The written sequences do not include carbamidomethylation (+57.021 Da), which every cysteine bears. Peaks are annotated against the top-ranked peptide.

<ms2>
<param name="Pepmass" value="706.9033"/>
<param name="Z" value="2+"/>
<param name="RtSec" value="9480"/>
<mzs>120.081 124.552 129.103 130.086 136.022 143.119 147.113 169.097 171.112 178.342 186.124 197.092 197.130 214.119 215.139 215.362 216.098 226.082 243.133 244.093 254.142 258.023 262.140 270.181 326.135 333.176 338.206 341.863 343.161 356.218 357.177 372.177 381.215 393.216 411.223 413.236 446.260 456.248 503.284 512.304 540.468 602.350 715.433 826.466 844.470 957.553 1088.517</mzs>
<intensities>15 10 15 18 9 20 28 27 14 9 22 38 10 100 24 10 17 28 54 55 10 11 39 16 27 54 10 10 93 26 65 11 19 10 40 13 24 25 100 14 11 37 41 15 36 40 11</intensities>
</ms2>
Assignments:
| m/z | ion |
|---|---|
| 147.113 | y1+ +K |
| 262.140 | y2+ +D |
| 333.176 | y3+ +A |
| 446.260 | y4+ +L |
| 503.284 | y5+ +G |
| 602.350 | y6+ +V |
| 715.433 | y7+ +L |
| 844.470 | y8+ +E |
| 957.553 | y9+ +L |
| 214.119 | b2+ +VN |
| 343.161 | b3+ +E |
| 456.248 | b4+ +L |
| 129.103 | y1-H2O+ |
| 130.086 | y1-NH3+ |
| 826.466 | y8-H2O+ |
| 197.092 | b2-NH3+ |
| 326.135 | b3-NH3+ |
| 186.124 | a2+ |
| 143.119 | internal GL-CO |
| 171.112 | internal GL |
| 215.139 | internal EL-CO |
| 216.098 | internal NE-CO |
| 226.082 | internal NE-H2O |
| 243.133 | internal EL |
| 244.093 | internal NE |
| 270.181 | internal LVG |
| 338.206 | internal ELL-H2O |
| 356.218 | internal ELL |
| 357.177 | internal NEL |
Peptide: VNELLELVGLADK
Reliability: confident, 99%
Modifications: none | Formula: C63H109N15O21 | Calculated mass: 1411.7922 Da | Precursor mass error: -0.1 ppm | Source protein: D-methionine ABC transporter, ATP-binding protein (metN, B4F244) | Position in protein: 121-133 | Taxon: Proteus mirabilis | Order not shown by the fragments: V1-N2

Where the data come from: Organisms in this study: Candida albicans and Proteus mirabilis HI4320. Recorded for this sample: strain: HI4320; medium: KBM cell culture medium; treatment: none (unconditioned medium); time: 5 h. Proteins were proteolysed with trypsin. The experiment used Q Exactive HF as its mass spectrometer.